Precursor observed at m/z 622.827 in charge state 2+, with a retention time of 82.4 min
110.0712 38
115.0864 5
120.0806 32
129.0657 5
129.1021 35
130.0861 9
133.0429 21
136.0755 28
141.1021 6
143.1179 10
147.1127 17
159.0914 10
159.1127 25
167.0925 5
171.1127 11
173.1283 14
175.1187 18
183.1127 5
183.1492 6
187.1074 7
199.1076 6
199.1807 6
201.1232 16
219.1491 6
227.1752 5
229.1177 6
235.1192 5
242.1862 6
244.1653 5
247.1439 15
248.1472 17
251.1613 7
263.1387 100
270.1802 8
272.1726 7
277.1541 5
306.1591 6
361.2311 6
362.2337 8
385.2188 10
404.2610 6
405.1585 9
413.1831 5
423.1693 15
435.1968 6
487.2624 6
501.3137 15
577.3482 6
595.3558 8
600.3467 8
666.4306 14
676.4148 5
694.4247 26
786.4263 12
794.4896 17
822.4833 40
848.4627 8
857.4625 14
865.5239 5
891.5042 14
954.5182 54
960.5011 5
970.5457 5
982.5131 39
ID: EVRPLVQC[Carbamidomethyl]PF - 0.99
Formula: C56H89N15O15S
Theoretical neutral mass: 1243.6383 Da
Matched intensity: 46%
Bonds covered: 6 of 9
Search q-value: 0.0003
Identified fragments: imm. F at 120.0806, imm. C(cam) at 133.0429, a2 at 201.1232, b2 at 229.1177, y2 at 263.1387, b3 at 385.2188, y3-18 at 405.1585, y3 at 423.1693, b5-18 at 577.3482, b5 at 595.3558, a6 at 666.4306, b6-18 at 676.4148, b6 at 694.4247, a7 at 794.4896, b7 at 822.4833, a8 at 954.5182, b8 at 982.5131

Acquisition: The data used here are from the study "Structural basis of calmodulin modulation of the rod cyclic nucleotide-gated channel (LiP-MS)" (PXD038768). The origin of the sample is Bos taurus. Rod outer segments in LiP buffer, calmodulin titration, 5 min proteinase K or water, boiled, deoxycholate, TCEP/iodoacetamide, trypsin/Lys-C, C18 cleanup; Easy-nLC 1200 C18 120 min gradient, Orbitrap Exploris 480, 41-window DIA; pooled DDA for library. Sample details: material: rod outer segment membranes. Proteolytic enzyme: trypsin. The instrument was Orbitrap Exploris 480, and the fragmentation method was HCD.